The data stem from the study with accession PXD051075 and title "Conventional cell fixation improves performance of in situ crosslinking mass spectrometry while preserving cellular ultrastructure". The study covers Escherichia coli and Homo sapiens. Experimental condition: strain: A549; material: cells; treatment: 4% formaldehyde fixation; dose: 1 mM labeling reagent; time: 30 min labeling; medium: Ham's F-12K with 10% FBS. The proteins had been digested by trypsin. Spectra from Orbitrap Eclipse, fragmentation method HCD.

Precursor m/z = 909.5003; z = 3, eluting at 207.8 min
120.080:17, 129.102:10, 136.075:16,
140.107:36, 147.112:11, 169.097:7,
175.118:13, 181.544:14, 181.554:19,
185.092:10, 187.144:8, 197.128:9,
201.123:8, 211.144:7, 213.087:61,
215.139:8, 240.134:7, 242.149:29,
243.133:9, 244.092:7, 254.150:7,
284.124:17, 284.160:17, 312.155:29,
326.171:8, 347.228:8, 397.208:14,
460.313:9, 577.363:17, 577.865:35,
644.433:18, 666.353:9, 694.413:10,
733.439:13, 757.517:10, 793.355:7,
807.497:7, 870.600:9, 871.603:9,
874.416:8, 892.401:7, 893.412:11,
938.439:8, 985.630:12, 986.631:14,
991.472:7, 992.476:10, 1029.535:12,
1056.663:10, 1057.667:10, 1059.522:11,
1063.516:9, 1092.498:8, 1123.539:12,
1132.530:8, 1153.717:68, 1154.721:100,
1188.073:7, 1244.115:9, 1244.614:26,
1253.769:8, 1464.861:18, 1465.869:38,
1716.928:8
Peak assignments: 147.112 is y1, 347.228 is y3, 460.313 is y4, 644.433 is y5, 757.517 is y6, 870.600 is y7, 985.630 is y8, 1056.663 is y9, 1153.717 is y10, 577.363 is y10++, 1464.861 is y13, 242.149 is b3, 892.401 is b8, 991.472 is b9, 129.102 is y1-H2O, 1244.614 is b12-H2O, 284.124 is int. PAD, 312.155 is int. PDV, 326.171 is int. LPD, 397.208 is int. PADL, 694.413 is int. PADLLK[+56.0262], 136.075 is immonium Y, 871.603 is y7 13C, 986.631 is y8 13C, 1057.667 is y9 13C
Proposed sequence: GAIETYQEVASLPDVPADLLK[+56.0262]LSLK, probable, 90%
Modified residues: propionylation on K21 | Formula: C124H204N28O40 | Intensity explained: 40% | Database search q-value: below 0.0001 | Source protein: Aspartyl/asparaginyl beta-hydroxylase (ASPH, Q12797) | Position in protein: 400-424 | Taxon: Homo sapiens | Observed mass: 2725.479 Da | Residues whose order the peaks leave open: G1-I3, E4-E8, A10-L12, P13-V15, S23-L24